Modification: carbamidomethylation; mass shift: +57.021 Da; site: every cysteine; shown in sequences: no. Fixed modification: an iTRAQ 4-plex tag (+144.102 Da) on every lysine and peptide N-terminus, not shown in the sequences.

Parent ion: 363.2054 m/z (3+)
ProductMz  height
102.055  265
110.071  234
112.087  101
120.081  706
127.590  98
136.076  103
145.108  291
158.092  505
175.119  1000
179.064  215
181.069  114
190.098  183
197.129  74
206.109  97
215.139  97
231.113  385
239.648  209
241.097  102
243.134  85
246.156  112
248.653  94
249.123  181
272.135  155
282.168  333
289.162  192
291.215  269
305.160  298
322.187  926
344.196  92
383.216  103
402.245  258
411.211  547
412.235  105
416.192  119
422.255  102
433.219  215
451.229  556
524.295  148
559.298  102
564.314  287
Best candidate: HELIEFR (firm)
Modifications: only the fixed ones
Formula: C47[13C]3H78N13[15N]O13
Calculated mass: 1086.5944 Da
Cleavages seen: 6 of 6
Observed mass: 1086.594 Da
Order not shown by the fragments: none
Labelled peaks: 175.119 is y1; 322.187 is y2; 451.229 is y3; 564.314 is y4; 282.168 is b1; 411.211 is b2; 206.109 is b2^2; 524.295 is b3; 158.092 is y1-NH3; 305.160 is y2-NH3; 433.219 is y3-H2O; 383.216 is a2; 215.139 is int(EL-CO); 243.134 is int(EL); 102.055 is imm E; 110.071 is imm H; 112.087 is imm R-NH3; 120.081 is imm F; 145.108 is intact tag

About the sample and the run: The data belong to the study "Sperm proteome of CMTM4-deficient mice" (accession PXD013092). Taxon: Mus musculus. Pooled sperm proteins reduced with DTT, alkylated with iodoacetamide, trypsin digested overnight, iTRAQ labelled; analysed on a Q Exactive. Enzymatic digestion was performed using trypsin. MS instrument: Q Exactive.